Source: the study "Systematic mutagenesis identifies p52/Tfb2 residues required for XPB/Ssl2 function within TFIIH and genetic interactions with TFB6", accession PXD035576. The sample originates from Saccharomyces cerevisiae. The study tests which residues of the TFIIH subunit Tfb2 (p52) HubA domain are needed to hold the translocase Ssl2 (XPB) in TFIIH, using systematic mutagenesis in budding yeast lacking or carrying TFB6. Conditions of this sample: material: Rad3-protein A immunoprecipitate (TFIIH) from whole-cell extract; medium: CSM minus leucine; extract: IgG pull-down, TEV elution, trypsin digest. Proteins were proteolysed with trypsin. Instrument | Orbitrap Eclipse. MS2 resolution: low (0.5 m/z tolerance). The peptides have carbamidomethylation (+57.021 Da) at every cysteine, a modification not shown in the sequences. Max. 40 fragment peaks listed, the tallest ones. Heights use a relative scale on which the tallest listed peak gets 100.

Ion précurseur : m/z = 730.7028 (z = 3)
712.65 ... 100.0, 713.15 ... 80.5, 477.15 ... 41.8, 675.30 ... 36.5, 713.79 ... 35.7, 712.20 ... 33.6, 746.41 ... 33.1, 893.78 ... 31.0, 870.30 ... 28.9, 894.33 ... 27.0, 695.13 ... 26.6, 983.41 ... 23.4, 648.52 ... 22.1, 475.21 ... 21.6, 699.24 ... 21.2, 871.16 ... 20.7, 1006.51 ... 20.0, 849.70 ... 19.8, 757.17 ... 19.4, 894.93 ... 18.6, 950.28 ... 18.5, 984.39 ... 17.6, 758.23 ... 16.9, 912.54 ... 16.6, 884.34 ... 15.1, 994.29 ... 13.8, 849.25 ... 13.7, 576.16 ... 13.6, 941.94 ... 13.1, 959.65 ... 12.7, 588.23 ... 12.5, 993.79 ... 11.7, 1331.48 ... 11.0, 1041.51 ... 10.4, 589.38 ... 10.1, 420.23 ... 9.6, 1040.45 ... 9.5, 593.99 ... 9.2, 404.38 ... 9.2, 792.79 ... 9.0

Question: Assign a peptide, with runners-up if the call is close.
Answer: FMDEAYIWQFLASLALSGK - almost certain

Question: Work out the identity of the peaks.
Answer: 475.21 y5+, 588.23 y6+, 675.30 y7+, 746.41 y8+, 1006.51 y10+, 757.17 b6+, 870.30 b7+, 1331.48 b10+, 893.78 b15++, 950.28 b16++, 994.29 b17++, 576.16 b5-H2O+, 792.79 b13-H2O++, 871.16 b7+ isotope

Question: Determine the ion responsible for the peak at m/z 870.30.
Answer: The ion at m/z 870.30 is b7+, corresponding to the first 7 residues (FMDEAYI), charge 1+.

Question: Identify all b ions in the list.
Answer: b6, b7, b10, b15, b16 and b17.

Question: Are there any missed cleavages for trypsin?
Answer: Zero.

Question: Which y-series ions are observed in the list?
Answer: y5, y6, y7, y8 and y10.